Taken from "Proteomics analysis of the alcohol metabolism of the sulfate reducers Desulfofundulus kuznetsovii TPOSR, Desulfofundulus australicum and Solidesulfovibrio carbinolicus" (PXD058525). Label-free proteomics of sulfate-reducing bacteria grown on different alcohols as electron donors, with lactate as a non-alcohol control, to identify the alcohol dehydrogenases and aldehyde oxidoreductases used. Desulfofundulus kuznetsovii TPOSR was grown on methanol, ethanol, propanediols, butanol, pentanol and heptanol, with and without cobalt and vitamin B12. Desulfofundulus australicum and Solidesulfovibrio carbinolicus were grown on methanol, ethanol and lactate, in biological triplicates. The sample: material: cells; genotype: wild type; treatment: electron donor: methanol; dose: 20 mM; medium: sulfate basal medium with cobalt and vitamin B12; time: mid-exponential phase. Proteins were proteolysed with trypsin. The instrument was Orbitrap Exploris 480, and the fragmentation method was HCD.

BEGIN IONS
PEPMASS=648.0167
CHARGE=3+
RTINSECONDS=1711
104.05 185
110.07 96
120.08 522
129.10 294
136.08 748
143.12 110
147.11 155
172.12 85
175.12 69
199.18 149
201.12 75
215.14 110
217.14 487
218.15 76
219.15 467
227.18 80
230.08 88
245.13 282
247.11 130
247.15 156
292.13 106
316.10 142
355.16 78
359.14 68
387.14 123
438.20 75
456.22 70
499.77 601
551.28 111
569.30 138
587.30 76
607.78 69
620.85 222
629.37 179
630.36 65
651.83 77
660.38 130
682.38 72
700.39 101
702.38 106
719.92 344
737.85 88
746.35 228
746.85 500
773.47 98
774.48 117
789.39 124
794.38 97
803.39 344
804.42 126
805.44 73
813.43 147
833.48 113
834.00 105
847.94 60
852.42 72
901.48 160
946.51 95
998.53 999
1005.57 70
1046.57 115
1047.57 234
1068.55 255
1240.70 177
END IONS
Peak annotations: y1 +K = 147.11, y6 = 629.37, y10 = 901.48, y11 +P = 998.53, y11++ = 499.77, b2 +ML = 245.13, b17++ = 805.44, y1-H2O = 129.10, y7-H2O = 682.38, b8-H2O = 813.43, a2 = 217.14, immonium M = 104.05
Match: MLIGDSLTIPGGSAPAKADK
Match confidence: 0.90
Could also be: -
Mods: none
Calculated monoisotopic mass: 1941.0241 Da
Precursor error: +2.1 ppm
Intensity explained: 31%
Observed mass: 1941.028 Da
Order not fixed by the main ion series: M1-L2, I3-I9, G11-A14, P15-K17, A18-D19